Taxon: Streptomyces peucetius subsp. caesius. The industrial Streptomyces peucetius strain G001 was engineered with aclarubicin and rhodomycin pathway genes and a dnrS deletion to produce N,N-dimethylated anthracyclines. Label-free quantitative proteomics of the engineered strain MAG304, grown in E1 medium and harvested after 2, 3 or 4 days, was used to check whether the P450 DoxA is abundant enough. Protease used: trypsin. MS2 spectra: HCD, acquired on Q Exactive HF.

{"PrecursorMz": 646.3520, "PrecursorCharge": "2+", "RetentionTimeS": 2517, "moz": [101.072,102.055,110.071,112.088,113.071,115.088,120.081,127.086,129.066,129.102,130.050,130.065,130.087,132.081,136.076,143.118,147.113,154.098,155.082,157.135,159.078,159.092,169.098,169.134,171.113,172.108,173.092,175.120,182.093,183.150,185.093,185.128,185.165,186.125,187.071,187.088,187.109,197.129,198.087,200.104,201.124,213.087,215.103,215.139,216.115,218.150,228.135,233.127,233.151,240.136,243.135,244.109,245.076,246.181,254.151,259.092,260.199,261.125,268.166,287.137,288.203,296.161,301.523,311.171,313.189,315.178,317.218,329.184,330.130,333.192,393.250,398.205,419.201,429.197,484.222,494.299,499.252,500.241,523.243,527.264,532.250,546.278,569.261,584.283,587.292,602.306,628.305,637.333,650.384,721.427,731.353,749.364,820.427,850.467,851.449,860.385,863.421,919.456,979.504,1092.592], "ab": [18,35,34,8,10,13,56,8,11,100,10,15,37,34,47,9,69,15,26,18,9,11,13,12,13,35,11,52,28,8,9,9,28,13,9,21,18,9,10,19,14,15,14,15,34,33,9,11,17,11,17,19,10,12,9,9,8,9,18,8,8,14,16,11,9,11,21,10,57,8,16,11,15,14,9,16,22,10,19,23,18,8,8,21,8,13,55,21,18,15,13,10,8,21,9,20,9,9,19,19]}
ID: QALEEAGVTFVK (99%)
Precursor mass error: +5.8 ppm
Share of listed intensity explained: 35%
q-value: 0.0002
Precursor neutral mass: 1290.689 Da
Residues whose order the peaks leave open: Q1-A2, G7-V8
Matched peaks:
147.113,y1
246.181,y2
393.250,y3
494.299,y4
650.384,y6
721.427,y7
850.467,y8
979.504,y9
1092.592,y10
200.104,b2
313.189,b3
129.102,y1-H2O
130.087,y1-NH3
182.093,b2-H2O
296.161,b3-NH3
101.072,a1
172.108,a2
637.333,precursor-H2O²⁺
228.135,internal-AGV
329.184,internal-AGVT
330.130,internal-EEA
102.055,Imm-E
120.081,Imm-F